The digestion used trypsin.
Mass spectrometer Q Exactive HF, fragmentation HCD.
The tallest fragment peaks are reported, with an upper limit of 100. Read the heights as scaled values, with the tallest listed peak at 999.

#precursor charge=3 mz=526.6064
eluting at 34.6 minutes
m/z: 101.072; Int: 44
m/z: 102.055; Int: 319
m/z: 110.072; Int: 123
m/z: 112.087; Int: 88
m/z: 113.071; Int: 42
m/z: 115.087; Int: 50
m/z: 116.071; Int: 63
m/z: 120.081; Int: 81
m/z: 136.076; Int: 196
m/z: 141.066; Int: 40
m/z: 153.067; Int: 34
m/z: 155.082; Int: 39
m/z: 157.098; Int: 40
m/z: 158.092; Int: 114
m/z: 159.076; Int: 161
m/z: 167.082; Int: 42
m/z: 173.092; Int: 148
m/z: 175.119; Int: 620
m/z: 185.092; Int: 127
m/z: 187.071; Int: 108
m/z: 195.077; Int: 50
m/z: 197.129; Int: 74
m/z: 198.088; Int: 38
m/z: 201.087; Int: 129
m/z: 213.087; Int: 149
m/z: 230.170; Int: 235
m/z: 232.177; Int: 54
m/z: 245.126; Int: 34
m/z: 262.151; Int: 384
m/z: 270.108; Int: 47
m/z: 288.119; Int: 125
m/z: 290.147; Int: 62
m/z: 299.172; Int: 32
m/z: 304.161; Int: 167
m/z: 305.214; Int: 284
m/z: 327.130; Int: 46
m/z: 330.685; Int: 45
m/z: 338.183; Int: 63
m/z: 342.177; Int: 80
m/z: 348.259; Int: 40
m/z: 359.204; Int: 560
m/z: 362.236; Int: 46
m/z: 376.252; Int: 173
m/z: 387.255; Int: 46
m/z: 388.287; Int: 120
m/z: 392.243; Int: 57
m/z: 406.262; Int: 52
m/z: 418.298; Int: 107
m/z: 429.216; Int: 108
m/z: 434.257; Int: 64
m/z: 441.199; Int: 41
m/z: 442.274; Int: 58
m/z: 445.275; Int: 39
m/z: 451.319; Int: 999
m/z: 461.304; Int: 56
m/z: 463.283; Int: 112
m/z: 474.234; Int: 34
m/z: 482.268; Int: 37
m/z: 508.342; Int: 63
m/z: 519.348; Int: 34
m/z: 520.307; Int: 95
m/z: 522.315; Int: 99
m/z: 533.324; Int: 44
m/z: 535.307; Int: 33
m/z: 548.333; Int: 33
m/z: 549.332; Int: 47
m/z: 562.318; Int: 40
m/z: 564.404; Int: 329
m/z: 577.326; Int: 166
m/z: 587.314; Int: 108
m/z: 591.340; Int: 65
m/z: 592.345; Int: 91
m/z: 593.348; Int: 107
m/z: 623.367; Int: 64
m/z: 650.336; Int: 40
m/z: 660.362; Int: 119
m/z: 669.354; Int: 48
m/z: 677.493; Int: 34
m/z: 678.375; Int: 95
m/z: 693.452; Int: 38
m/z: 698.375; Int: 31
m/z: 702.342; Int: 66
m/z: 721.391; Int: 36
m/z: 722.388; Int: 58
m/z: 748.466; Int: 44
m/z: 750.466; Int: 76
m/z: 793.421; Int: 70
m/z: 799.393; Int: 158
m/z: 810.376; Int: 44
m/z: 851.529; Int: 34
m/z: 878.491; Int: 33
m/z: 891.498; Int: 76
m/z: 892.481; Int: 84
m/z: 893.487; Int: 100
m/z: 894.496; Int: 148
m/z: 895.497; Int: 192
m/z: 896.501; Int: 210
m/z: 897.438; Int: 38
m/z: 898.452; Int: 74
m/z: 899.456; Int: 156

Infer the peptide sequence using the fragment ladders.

Since the precursor at m/z 526.6064 has charge 3+, its neutral mass is 1576.797 Da.

Here is the y series, read from the C-terminus and starting from water plus a proton (19.018):
y1 175.119: +156.101 = R
y2 262.151: +87.032 = S
y3 359.204: +97.053 = P
y4 474.234: +115.030 = D
y5 587.314: +113.080 = L/I
y6 702.342: +115.028 = D
y7 799.393: +97.051 = P
Taking the last y ion from MH+ leaves 778.41 = residues left unassigned

Stepping through the b ions from the N-terminus, beginning from a proton (1.007):
b1 376.252: +375.245 = A with the terminal +304.21
b2 463.283: +87.031 = S
b3 577.326: +114.043 = N
b4 678.375: +101.049 = T

From b 678.375, y 799.393 and the neutral mass: 101.04 = T

[TMTpro]-ASNTTPDLDPSR matches; calculated mass 1576.802 Da. Caveat: nothing in these steps tells L from I.

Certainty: 99%
Ion assignments: 112.087: immonium R-NH3 | 158.092: y1-NH3 | 175.119: y1 | 245.126: y2-NH3 | 262.151: y2 | 305.214: intact tag | 342.177: y3-NH3 | 348.259: a1 | 359.204: y3 | 376.252: b1 | 441.199: internal PDLD | 445.275: b2-H2O | 463.283: b2 | 474.234: y4 | 549.332: a3 | 577.326: b3 | 587.314: y5 | 660.362: b4-H2O | 678.375: b4 | 702.342: y6 | 799.393: y7